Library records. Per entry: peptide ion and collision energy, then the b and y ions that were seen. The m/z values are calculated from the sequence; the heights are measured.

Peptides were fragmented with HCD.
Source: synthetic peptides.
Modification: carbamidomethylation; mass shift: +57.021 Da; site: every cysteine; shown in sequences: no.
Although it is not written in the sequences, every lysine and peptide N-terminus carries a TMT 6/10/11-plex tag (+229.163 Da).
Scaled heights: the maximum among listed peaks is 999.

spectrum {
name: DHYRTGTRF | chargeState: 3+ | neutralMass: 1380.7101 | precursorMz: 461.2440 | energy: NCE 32
> 519.267  999 (y8^2+)
> 345.197  929 (b1)
> 482.256  390 (b2)
> 581.304  310 (y5)
> 480.257  190 (y4)
> 401.214  110 (b4^2+)
> 241.632  100 (b2^2+)
> 166.086  90 (y1)
> 530.772  70 (b7^2+)
> 450.738  40 (y7^2+)
> 645.319  40 (b3)
> 323.163  30 (b3^2+)
> 322.187  20 (y2)
}

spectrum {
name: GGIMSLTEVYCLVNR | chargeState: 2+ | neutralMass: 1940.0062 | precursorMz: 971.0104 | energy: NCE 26
> 1018.544  999 (b8)
> 457.297  839 (b3)
> 1484.724  759 (y12)
> 588.338  679 (b4)
> 1117.612  659 (b9)
> 923.477  609 (y7)
> 788.454  599 (b6)
> 1153.567  599 (y9)
> 1353.683  589 (y11)
> 675.370  559 (b5)
> 175.119  509 (y1)
> 824.408  390 (y6)
> 1280.676  270 (b10)
> 1266.651  250 (y10)
> 889.501  230 (b7)
> 287.192  220 (b1)
> 289.162  180 (y2)
> 388.230  180 (y3)
> 661.345  180 (y5)
> 1553.791  180 (b12)
> 344.213  160 (b2)
}

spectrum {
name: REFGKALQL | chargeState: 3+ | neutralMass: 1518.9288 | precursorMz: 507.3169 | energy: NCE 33
> 630.895  999 (b7^2+)
> 574.353  468 (b6^2+)
> 258.161  406 (b2^2+)
> 694.924  406 (b8^2+)
> 132.102  312 (y1)
> 260.160  187 (y2)
> 538.834  187 (b5^2+)
> 1005.629  125 (y7)
> 331.695  94 (b3^2+)
> 858.561  94 (y6)
}

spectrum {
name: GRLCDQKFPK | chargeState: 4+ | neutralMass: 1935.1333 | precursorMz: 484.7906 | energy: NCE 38
> 473.328  999 (y2)
> 416.221  909 (b5^2+)
> 553.360  440 (y5^2+)
> 376.276  320 (y1)
> 620.397  160 (y3)
> 489.331  150 (y4^2+)
> 237.168  120 (y2^2+)
> 488.611  120 (b8^3+)
> 610.874  110 (y6^2+)
> 222.150  90 (b2^2+)
> 439.589  60 (b7^3+)
> 480.250  50 (b6^2+)
> 690.889  50 (y7^2+)
> 831.434  50 (b5)
> 520.962  40 (b9^3+)
> 747.431  40 (y8^2+)
> 278.692  30 (b3^2+)
> 556.377  30 (b3)
> 732.413  30 (b8^2+)
> 959.493  30 (b6)
> 358.707  20 (b4^2+)
> 658.879  20 (b7^2+)
}

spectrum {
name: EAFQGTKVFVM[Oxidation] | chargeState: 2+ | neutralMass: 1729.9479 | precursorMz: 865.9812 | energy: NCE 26
> 783.458  999 (b10^2+)
> 733.924  529 (b9^2+)
> 660.390  270 (b8^2+)
> 610.856  100 (b7^2+)
> 705.377  90 (b4)
> 359.213  80 (b1)
> 577.318  80 (b3)
> 1026.586  70 (y7)
> 430.250  60 (b2)
> 1154.644  50 (y8)
> 1301.713  50 (y9)
> 1319.772  40 (b8)
> 1372.750  40 (y10)
> 863.446  30 (b6)
> 1220.704  30 (b7)
> 166.053  20 (y1)
> 265.122  20 (y2)
> 412.190  20 (y3)
> 762.398  20 (b5)
> 868.516  20 (y5)
> 1466.841  20 (b9)
> 511.258  10 (y4)
}

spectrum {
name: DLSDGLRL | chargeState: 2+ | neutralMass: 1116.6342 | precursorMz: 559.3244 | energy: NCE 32
> 458.309  999 (y4)
> 660.340  949 (b4)
> 493.777  350 (b7^2+)
> 717.362  230 (b5)
> 773.452  150 (y7)
> 345.197  140 (b1)
> 830.446  130 (b6)
> 545.313  70 (b3)
> 132.102  30 (y1)
> 288.203  20 (y2)
> 573.336  20 (y5)
> 401.287  10 (y3)
}

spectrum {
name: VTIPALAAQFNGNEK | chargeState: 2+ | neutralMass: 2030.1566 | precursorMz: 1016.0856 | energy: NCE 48
> 430.286  999 (b2)
> 329.239  949 (b1)
> 543.370  230 (b3)
> 376.276  200 (y1)
> 711.460  100 (b5)
> 676.383  70 (y4)
> 505.318  60 (y2)
> 619.361  30 (y3)
> 790.426  30 (y5)
> 824.544  30 (b6)
> 640.423  20 (b4)
> 895.581  20 (b7)
> 937.494  20 (y6)
}